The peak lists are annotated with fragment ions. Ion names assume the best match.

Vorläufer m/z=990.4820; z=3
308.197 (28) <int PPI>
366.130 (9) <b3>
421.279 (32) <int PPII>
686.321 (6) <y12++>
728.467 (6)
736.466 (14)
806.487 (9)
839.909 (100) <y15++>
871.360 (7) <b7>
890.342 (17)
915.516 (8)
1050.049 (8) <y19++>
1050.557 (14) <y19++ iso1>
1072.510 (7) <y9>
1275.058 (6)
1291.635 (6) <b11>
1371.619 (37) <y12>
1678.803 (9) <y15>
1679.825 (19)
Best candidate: SYDFTEQPPIIPPLPSDSSSLLC(+57.02)YSR
Probability: 60%
Measured neutral mass: 2968.424 Da

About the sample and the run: Species in the dataset: Homo sapiens and Mus musculus. Sample details: strain: hiPSC-derived induced neurons; material: induced neurons; time: 3 weeks; extract: postsynaptic density fraction. The protein sample was treated with trypsin for digestion. The fragmentation method was HCD, and the measurements were made on Q Exactive.